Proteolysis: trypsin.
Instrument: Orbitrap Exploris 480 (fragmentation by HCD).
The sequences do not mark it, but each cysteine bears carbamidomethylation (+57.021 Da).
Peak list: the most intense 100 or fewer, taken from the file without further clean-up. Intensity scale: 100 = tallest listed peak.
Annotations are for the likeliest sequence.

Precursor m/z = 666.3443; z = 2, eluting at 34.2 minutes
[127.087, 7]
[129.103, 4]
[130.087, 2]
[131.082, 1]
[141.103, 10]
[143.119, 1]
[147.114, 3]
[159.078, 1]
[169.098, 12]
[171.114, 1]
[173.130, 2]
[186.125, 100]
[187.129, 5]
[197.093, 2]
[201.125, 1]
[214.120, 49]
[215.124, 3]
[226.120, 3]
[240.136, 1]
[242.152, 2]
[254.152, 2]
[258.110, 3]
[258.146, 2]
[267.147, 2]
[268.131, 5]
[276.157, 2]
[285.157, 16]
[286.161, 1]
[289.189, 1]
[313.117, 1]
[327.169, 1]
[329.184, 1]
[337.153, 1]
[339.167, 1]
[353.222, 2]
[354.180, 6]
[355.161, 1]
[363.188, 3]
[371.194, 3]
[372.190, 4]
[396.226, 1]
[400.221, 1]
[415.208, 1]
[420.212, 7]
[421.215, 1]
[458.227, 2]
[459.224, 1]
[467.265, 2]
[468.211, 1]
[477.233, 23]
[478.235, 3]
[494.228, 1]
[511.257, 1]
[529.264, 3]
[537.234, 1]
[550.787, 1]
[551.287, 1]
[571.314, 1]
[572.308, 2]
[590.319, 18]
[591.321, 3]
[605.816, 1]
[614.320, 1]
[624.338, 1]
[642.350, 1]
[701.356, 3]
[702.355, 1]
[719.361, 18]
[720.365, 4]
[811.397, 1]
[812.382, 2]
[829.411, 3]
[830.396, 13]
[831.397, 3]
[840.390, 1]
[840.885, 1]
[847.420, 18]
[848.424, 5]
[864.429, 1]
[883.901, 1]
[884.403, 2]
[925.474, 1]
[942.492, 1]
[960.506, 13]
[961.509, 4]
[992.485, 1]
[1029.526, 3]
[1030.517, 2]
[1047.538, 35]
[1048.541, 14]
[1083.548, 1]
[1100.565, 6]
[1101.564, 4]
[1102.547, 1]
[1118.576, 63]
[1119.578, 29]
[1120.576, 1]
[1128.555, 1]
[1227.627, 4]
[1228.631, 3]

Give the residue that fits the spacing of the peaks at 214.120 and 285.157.
The residue matching the gap of 71.037 is alanine (A), residue mass 71.037.

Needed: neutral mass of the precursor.
Result 1330.674 Da; calc: (m/z − 1.00728) × 2.

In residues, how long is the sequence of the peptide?
Residues: 13.

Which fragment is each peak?
147.114: y1 +K, 276.157: y2 +E, 363.188: y3 +S, 420.212: y4 +G, 477.233: y5 +G, 590.319: y6 +L, 719.361: y7 +E, 847.420: y8 +Q, 960.506: y9 +L, 1047.538: y10 +S, 1118.576: y11 +A, 214.120: b2 +NV, 285.157: b3 +A, 372.190: b4 +S, 129.103: y1-H2O, 130.087: y1-NH3, 258.146: y2-H2O, 459.224: y5-H2O, 572.308: y6-H2O, 701.356: y7-H2O, 829.411: y8-H2O, 830.396: y8-NH3, 415.208: y8-H2O++, 942.492: y9-H2O, 1029.526: y10-H2O, 1030.517: y10-NH3, 1100.565: y11-H2O, 550.787: y11-H2O++, 197.093: b2-NH3, 267.147: b3-H2O, 268.131: b3-NH3, 354.180: b4-H2O, 355.161: b4-NH3, 467.265: b5-H2O, 186.125: a2, 131.082: internal-AS-CO, 143.119: internal-VA-CO, 159.078: internal-AS, 171.114: internal-VA, 173.130: internal-SL-CO, 201.125: internal-SL, 242.152: internal-LQ, 258.110: internal-QE, 329.184: internal-SLQ, 371.194: internal-LQE, 400.221: internal-ASLQ, 458.227: internal-SLQE, 187.129: a2 isotope, 215.124: b2 isotope, 286.161: b3 isotope, 421.215: y4 isotope, 478.235: y5 isotope, 551.287: y11-H2O++ isotope, 591.321: y6 isotope, 702.355: y7-H2O isotope, 720.365: y7 isotope, 831.397: y8-NH3 isotope, 848.424: y8 isotope, 961.509: y9 isotope, 1048.541: y10 isotope, 1101.564: y11-H2O isotope, 1119.578: y11 isotope, 1120.576: y11 2nd isotope

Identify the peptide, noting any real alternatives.
NVASLQELGGSEK (99%)

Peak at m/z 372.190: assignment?
m/z 372.190 = b4; the first 4 residues (NVAS), charge 1+.

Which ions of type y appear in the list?
y1, y2, y3, y4, y5, y6, y7, y8, y9, y10 and y11.

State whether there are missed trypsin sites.
No, none.